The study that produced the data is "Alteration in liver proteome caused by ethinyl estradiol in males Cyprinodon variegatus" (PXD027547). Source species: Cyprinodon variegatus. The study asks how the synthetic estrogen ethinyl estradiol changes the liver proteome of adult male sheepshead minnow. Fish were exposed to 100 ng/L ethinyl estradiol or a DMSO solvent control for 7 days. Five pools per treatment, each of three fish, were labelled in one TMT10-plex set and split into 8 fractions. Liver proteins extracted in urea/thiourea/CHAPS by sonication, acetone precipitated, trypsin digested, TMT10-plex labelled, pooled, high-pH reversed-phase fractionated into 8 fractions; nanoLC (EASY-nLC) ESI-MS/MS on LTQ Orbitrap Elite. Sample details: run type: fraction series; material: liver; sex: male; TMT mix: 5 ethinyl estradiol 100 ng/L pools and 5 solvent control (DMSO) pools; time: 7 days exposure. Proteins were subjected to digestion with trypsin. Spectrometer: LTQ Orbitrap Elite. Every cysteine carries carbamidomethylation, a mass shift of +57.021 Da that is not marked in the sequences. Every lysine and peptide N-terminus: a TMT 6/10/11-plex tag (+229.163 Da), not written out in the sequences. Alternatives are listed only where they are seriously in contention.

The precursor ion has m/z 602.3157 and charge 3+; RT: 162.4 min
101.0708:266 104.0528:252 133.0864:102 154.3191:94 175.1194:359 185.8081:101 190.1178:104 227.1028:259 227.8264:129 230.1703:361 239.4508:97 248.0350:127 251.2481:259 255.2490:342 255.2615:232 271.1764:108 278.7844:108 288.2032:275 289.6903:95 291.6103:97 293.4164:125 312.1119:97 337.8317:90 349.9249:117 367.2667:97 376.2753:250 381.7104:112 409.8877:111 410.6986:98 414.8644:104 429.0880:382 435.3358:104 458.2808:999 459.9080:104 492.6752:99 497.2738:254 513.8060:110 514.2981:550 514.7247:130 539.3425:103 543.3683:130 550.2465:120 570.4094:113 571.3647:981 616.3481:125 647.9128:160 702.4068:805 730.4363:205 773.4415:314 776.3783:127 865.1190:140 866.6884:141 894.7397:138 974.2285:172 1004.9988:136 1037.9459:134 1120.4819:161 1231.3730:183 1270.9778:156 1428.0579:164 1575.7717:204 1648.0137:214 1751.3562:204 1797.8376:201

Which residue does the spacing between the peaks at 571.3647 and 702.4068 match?
That is a gap of 131.0421, so it matches methionine (M) (residue mass 131.0405).

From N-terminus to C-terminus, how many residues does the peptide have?
13 residues in total.

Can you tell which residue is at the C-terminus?
The residue is arginine (R).

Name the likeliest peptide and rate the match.
LDLMAQQMMPEIR (99%)

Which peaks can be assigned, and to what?
y1 +R = 175.1194 | y2 +I = 288.2032 | y4 +PE = 514.2981 | y6 +MM = 776.3783 | b2 +LD = 458.2808 | b3 +L = 571.3647 | b4 +M = 702.4068 | b5 +A = 773.4415 | y2-NH3 = 271.1764 | y4-NH3 = 497.2738 | a3 = 543.3683 | imm(Q) = 101.0708 | imm(M) = 104.0528 | intact tag = 230.1703